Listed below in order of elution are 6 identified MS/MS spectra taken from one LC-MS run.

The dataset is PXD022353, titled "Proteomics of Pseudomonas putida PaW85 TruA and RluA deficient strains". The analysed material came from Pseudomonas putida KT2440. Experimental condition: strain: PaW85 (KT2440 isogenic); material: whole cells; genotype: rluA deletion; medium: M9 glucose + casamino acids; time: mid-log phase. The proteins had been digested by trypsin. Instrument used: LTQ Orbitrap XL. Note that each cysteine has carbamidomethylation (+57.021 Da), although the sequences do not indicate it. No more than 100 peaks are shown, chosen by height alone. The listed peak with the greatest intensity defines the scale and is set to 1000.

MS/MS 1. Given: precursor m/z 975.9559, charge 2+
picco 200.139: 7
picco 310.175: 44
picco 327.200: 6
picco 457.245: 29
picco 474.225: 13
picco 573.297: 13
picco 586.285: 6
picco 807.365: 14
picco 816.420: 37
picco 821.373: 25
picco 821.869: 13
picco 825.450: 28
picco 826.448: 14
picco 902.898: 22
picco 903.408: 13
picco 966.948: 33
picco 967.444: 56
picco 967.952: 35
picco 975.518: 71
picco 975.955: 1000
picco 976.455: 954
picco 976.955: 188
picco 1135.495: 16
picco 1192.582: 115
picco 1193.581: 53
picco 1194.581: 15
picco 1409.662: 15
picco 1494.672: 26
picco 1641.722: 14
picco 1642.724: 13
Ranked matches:
* SRTEVKDEEYQEFYK (99%)
Modified residues: none | Formula: C86H127N21O31 | Theoretical neutral mass: 1949.9007 Da
Marked peaks:
parent^2+ 975.955
parent^2+ isotope 976.455
parent^2+ 2nd isotope 976.955
parent-17^2+ 967.444
y2 310.175
b7 816.420
parent-17^2+ isotope 967.952
parent-18^2+ 966.948
y3 457.245
b12 1494.672
b13^2+ 821.373
b14^2+ 902.898
y8 1135.495
b13 1641.722
b13^2+ isotope 821.869
b5 573.297
b13 isotope 1642.724
b4 474.225
y4 586.285

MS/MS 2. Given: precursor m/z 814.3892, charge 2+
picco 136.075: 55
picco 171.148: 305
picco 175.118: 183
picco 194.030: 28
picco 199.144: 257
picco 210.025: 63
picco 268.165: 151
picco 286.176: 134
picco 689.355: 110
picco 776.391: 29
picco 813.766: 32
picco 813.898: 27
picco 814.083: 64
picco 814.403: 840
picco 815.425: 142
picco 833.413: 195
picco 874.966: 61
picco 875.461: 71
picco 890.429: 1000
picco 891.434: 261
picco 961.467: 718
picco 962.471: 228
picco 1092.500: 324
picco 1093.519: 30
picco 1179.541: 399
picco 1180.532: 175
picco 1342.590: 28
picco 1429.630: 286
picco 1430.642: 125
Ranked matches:
* VVSYSMAGGSGSAALDR (99%)
Modified residues: none | Formula: C67H110N20O25S | Theoretical neutral mass: 1626.7672 Da
Marked peaks:
y10 890.429
y11 961.467
y13 1179.541
y12 1092.500
a2 171.148
y15 1429.630
y10 isotope 891.434
b2 199.144
y11 isotope 962.471
y9 833.413
y1 175.118
b3-18 268.165
b3 286.176
y15 isotope 1430.642
y7 689.355
Y immonium 136.075
y8 776.391
y14 1342.590

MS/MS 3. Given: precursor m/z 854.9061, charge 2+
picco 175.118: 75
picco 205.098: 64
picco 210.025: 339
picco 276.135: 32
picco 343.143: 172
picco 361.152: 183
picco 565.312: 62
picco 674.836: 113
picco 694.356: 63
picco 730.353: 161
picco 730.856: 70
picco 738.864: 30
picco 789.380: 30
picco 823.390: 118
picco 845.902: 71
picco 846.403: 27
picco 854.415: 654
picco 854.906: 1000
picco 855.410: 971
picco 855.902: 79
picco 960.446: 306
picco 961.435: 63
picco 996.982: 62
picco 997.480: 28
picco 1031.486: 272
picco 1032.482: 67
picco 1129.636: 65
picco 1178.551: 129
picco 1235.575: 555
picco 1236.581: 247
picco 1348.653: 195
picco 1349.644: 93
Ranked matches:
* MTQLGFAHEEGGIYR (99%)
Modified residues: none | Formula: C75H113N21O23S | Theoretical neutral mass: 1707.8039 Da
Marked peaks:
parent^2+ 854.906
parent^2+ isotope 855.410
y11 1235.575
y8 960.446
y9 1031.486
y11 isotope 1236.581
y12 1348.653
b3 361.152
b3-18 343.143
y13-17^2+ 730.353
y10 1178.551
y7 823.390
y12^2+ 674.836
y1 175.118
parent-18^2+ 845.902
y13-17^2+ isotope 730.856
y9 isotope 1032.482
a2 205.098
y6 694.356
y5 565.312
GFA internal 276.135
y14^2+ 789.380
y13^2+ 738.864
parent-18^2+ isotope 846.403

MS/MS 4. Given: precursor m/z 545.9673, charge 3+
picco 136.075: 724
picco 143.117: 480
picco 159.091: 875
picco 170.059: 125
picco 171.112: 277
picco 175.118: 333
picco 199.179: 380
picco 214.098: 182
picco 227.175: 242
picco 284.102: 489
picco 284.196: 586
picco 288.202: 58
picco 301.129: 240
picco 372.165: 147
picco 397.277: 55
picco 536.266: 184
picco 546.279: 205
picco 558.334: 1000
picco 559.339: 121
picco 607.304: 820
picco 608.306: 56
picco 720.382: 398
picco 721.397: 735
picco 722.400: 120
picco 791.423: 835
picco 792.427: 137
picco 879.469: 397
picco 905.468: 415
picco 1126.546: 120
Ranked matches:
* GLILLSCGTYGNVLR (99%)
Modified residues: only the fixed ones | Formula: C72H122N20O21S | Theoretical neutral mass: 1634.8814 Da
Marked peaks:
y5 558.334
y6 721.397
Y immonium 136.075
b3 284.196
a2 143.117
y8 879.469
LI-28 internal 199.179
y1 175.118
b2 171.112
LI internal 227.175
y5 isotope 559.339
y6 isotope 722.400
y2 288.202
b4 397.277

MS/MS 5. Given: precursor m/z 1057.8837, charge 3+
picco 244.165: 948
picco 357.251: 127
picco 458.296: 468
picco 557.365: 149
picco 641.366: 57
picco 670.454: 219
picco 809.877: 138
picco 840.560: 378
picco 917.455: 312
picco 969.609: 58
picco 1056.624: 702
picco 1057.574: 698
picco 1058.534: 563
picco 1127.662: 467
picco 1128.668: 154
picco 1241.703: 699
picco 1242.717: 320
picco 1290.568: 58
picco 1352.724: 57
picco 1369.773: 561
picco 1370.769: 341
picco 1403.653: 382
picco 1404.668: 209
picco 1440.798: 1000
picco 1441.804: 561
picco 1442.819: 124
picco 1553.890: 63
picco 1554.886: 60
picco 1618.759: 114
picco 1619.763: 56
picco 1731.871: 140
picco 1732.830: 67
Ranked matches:
* AKFMGPEGVGNDSISQIAQNASEGLLVTLPK (99%)
Modified residues: none | Formula: C138H227N37O46S | Theoretical neutral mass: 3170.6282 Da
Marked peaks:
y14 1440.798
y2 244.165
y12 1241.703
y14 isotope 1441.804
y13 1369.773
y4 458.296
y11 1127.662
b14 1403.653
y8 840.560
y13 isotope 1370.769
y12 isotope 1242.717
b9 917.455
y6 670.454
b14 isotope 1404.668
y11 isotope 1128.668
y5 557.365
b17 1731.871
b16^2+ 809.877
y3 357.251
y14 2nd isotope 1442.819
b16 1618.759
y15 1553.890
y15 isotope 1554.886
y9 969.609
b13 1290.568
y13-17 1352.724
b16 isotope 1619.763

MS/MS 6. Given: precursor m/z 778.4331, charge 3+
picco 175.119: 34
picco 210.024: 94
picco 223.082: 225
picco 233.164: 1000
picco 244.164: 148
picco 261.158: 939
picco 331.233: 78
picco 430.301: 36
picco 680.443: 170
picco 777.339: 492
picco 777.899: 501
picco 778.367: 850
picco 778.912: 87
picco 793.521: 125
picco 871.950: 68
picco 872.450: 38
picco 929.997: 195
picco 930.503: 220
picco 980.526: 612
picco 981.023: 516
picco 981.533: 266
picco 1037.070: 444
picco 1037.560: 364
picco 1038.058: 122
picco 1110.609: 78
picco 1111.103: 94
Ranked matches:
* IFITGGEHDLTENIIHLVLAK (90%)
Modified residues: none | Formula: C107H173N27O31 | Theoretical neutral mass: 2332.2791 Da
Marked peaks:
a2 233.164
b2 261.158
y18^2+ 980.526
y18^2+ isotope 981.023
y19^2+ 1037.070
y18^2+ 2nd isotope 981.533
y17^2+ isotope 930.503
y17^2+ 929.997
y6 680.443
y7 793.521
y20^2+ isotope 1111.103
y20^2+ 1110.609
y3 331.233
y4 430.301